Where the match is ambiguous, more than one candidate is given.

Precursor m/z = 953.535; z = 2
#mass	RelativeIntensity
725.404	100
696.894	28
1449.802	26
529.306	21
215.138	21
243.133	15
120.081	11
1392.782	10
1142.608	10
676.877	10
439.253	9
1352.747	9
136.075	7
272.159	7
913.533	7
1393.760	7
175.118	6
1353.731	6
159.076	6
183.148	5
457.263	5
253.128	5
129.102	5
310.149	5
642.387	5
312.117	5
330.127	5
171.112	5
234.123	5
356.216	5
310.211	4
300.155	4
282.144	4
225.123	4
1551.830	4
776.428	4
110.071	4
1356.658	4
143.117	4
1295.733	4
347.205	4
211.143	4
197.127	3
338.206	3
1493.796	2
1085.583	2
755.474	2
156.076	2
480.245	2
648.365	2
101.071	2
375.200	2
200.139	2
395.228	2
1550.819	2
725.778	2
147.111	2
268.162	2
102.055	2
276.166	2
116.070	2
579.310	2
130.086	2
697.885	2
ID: ELITPPLGD(cam)GTILPGVTR
Confidence in the match: medium
Ions assigned: 102.055 is a1 | 143.117 is LG-28 internal | 159.076 is GT internal | 171.112 is LG internal | 175.118 is y1 | 183.148 is PL-28 internal | 211.143 is PL internal | 215.138 is a2 | 225.123 is b2-18 | 243.133 is b2 | 268.162 is PLG internal | 272.159 is GTI internal | 276.166 is y2 | 338.206 is b3-18 | 356.216 is b3 | 439.253 is b4-18 | 457.263 is b4 | 529.306 is y5 | 642.387 is y6 | 676.877 is y13^2 | 725.404 is y14^2 | 755.474 is y7 | 913.533 is y9 | 1085.583 is y10 | 1142.608 is y11 | 1352.747 is y13 | 1449.802 is y14

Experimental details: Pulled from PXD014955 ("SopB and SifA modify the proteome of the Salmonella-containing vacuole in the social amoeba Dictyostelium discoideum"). Organisms in this study: Dictyostelium discoideum and Salmonella enterica subsp. enterica serovar Typhimurium str. 14028S. Sample details: fraction: gel slice 6. The digesting enzyme was trypsin. The measurements used Q Exactive as the mass spectrometer and HCD for fragmentation.